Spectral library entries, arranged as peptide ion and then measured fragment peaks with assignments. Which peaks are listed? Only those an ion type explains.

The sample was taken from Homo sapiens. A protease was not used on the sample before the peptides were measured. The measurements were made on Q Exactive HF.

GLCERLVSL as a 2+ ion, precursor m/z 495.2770
    (72.082 172) V immonium
    (86.097 824) L/I immonium
    (132.102 496) y1+
    (143.118 887) a2+
    (171.113 208) b2+
    (185.165 71) internal-LV-CO
    (187.108 13) internal-VS
    (201.124 57) y2-H2O+
    (213.160 37) internal-LV
    (219.134 518) y2+
    (274.122 12) b3+
    (300.191 11) y3-H2O+
    (389.161 21) internal-CER
    (420.725 12) b8-H2O++
    (559.266 145) b5+
    (587.387 45) y5+
    (644.354 77) a6+
    (672.351 216) b6+
    (716.429 99) y6+
    (743.426 410) a7+
    (771.418 449) b7+
    (801.429 24) y7-H2O+
    (819.441 999) y7+
    (840.440 39) b8-H2O+
    (858.445 212) b8+
Assignment confidence: 0.99

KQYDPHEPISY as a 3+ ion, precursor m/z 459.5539
    (101.072 59) Q immonium
    (110.072 153) H immonium
    (136.076 944) Y immonium
    (182.082 999) y1+
    (183.149 222) internal-PI-CO
    (201.124 51) internal-IS
    (211.144 44) internal-PI
    (235.119 422) internal-PH
    (239.151 88) b2-H2O+
    (240.136 90) b2-NH3+
    (251.103 82) y2-H2O+
    (257.161 46) b2+
    (267.110 31) internal-HE
    (269.113 439) y2+
    (280.166 124) internal-PIS-H2O
    (298.177 94) internal-PIS
    (364.162 328) internal-PHE
    (407.156 67) internal-QYD
    (461.214 277) internal-PHEP
    (517.241 61) b4-H2O+
    (518.225 103) b4-NH3+
    (535.252 649) b4+
    (574.300 95) internal-PHEPI
    (661.333 28) internal-PHEPIS
    (769.361 248) b6+
    (898.405 863) b7+
    (995.458 325) b8+
Assignment confidence: 0.99

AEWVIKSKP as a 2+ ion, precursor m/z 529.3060
    (84.045 23) E-H2O immonium
    (84.082 78) K-NH3 immonium
    (86.097 204) L/I immonium
    (102.055 99) E immonium
    (116.071 999) y1+
    (159.092 613) W immonium
    (173.092 394) a2+
    (201.087 290) b2+
    (216.134 122) internal-KS
    (242.186 148) internal-IK
    (244.166 58) y2+
    (258.160 148) internal-WV-CO
    (286.155 121) internal-WV
    (331.197 61) y3+
    (341.256 24) internal-VIK
    (344.230 242) internal-KSK
    (387.166 269) b3+
    (397.186 15) internal-EWV-H2O
    (399.240 34) internal-WVI
    (415.198 19) internal-EWV
    (428.286 53) internal-VIKS
    (457.314 204) internal-IKSK
    (458.241 20) a4+
    (459.292 80) y4+
    (484.781 58) y8-H2O++
    (486.234 234) b4+
    (527.337 21) internal-WVIK
    (571.325 21) a5+
    (572.377 230) y5+
    (599.317 32) b5+
    (671.448 172) y6+
    (814.443 105) b7+
    (840.498 58) y7-NH3+
    (857.524 510) y7+
    (942.539 88) b8+
    (1057.605 150) precursor+
Assignment confidence: 0.99